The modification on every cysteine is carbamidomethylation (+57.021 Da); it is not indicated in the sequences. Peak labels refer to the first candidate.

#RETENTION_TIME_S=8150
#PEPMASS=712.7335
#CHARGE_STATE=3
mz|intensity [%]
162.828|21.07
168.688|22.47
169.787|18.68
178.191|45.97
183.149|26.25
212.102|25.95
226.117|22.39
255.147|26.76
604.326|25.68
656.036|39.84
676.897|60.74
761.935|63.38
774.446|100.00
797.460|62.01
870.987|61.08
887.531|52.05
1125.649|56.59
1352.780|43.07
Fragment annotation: {"y7+": 774.446, "y8+ +L": 887.531, "y10+ +TH": 1125.649, "y13+ +GGL": 1352.780, "y13++": 676.897, "y15++ +GL": 761.935, "y16++ +A": 797.460, "y17++ +F": 870.987, "y20+++ +PGA": 656.036, "internal GPG": 212.102, "internal PGA": 226.117}
Peptide: IGPGAFAGLGGLTHLSLASLQR
Estimated confidence: 90%
Other contenders: nothing close
PTMs: none | Elemental formula: C96H158N28O27 | Cleavages seen: 8 of 21 | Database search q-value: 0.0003 | Observed mass: 2135.179 Da | Termini: one end was not made by the enzyme

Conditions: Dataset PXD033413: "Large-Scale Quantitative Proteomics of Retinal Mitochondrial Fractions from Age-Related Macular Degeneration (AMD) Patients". The sample comes from Homo sapiens. The sample: material: retinal pigment epithelium, organelle-enriched fraction; clinical group: early AMD (Minnesota Grading System stage 2). Proteins were digested with trypsin. Acquisition was done on Orbitrap Fusion Lumos.